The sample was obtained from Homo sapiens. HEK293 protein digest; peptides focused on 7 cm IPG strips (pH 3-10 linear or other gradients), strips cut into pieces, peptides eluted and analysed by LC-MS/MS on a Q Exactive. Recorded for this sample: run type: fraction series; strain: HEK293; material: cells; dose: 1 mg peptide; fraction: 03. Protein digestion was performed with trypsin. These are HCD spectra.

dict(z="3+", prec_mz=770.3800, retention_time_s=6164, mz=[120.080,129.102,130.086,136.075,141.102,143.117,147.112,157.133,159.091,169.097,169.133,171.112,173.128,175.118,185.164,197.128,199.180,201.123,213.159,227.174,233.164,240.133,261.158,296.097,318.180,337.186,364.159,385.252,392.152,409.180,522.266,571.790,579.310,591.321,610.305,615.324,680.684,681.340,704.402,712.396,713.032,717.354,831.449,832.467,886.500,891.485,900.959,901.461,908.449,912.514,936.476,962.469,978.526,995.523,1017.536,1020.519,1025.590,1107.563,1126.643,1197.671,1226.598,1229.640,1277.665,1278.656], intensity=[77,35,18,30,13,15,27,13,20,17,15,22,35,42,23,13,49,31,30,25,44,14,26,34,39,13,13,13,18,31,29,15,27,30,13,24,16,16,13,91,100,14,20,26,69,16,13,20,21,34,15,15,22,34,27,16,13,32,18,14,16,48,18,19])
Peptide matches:
1. (carb)-EPPAASWAVQPHYQLPTAFR (prob. 99%)
Mods: carbamylation on the N-terminus | Bond coverage: 11 of 19 | Protein match: Xaa-Arg dipeptidase (PM20D2, Q8IYS1) | Location: 69-88 | Protein's organism: Homo sapiens | Order taken from the database: P3-A4, S6-Q10, P11-H12, T17-F19
Marked peaks: imm(F) (120.080); imm(Y) (136.075); imm(W) (159.091); y1 (175.118); int PAA (240.133); int PPAA (337.186); y5 (591.321); y10^2 (615.324); y18^3 (680.684); y6 (704.402); y19^3 (713.032); y7 (832.467); y15^2 (900.959); y15^2 13C (901.461); b16^2 (908.449); y16^2 (936.476); y8 (995.523); y18^2 (1020.519); y10 (1229.640)